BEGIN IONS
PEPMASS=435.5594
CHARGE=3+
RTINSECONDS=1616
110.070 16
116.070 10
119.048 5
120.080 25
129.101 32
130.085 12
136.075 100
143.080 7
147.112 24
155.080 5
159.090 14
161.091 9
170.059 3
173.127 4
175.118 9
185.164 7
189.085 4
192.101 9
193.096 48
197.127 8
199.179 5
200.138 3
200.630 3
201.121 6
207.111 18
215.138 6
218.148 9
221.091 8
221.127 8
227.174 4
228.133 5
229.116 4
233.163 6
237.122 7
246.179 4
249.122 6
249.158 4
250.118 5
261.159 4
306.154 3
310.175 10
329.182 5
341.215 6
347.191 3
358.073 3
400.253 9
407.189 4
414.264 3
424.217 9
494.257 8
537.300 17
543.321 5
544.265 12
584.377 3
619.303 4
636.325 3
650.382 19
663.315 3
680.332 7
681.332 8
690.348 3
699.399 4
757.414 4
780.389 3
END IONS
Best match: YTFLVHPDANK
How sure: 0.99
PTMs: none; Molecular formula: C61H89N15O17; Precursor error: +0.2 ppm; Bond coverage: 5 of 10; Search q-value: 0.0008; Measured neutral mass: 1303.656 Da
Peak identities: imm(H) 110.070, imm(F) 120.080, y1-H2O 129.101, y1-NH3 130.085, imm(Y) 136.075, y1 147.112, a2 237.122, y2 261.159, y5 544.265, y6-H2O 663.315, y6 681.332, y7 780.389

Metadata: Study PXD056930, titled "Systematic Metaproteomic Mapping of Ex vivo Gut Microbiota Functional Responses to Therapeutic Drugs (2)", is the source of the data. Conditions of this sample: organism: human gut metagenome; material: feces (ex vivo cultured gut microbiota). enzyme=trypsin. Mass spectrometer: Orbitrap Exploris 480. Fragmentation method: HCD.